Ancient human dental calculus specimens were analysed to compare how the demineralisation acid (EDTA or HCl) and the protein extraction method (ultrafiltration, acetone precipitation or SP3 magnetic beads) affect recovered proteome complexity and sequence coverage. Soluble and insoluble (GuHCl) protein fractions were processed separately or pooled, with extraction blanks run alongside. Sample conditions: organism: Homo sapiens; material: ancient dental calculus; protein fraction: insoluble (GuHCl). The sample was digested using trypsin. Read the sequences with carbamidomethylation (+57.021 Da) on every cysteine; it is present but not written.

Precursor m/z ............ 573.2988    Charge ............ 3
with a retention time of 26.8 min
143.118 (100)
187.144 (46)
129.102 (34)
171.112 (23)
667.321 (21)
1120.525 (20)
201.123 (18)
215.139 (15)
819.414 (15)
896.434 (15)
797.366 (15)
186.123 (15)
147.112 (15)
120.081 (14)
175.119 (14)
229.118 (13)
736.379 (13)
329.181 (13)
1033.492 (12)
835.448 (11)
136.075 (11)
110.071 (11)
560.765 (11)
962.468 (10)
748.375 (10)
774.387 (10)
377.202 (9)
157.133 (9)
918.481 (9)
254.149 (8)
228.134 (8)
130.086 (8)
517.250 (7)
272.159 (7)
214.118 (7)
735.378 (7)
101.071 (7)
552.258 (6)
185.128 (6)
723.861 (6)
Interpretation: GITINVSHVEYQTEK - very high
Elemental formula: C75H120N20O26
Precursor error: +3.7 ppm
Matched intensity: 81%
Cleavages seen: 9 of 14
Order taken from the database: G1-I2, N5-V6, E10-Q12, T13-E14
Interpreted peaks:
101.071	imm. Q
110.071	imm. H
129.102	y1-H2O+
130.086	y1-NH3+
136.075	imm. Y
143.118	a2+
147.112	y1+
171.112	b2+
186.123	NV-CO internal
187.144	IT-CO internal
201.123	VE-CO internal
214.118	NV internal
215.139	IT internal
228.134	IN internal
229.118	VE internal
254.149	b3-H2O+
272.159	b3+
329.181	TIN internal
377.202	y3+
517.250	y8++
552.258	y9-NH3++
560.765	y9++
667.321	y11++
723.861	y12++
774.387	y13++
797.366	y6+
896.434	y7+
1033.492	y8+
1120.525	y9+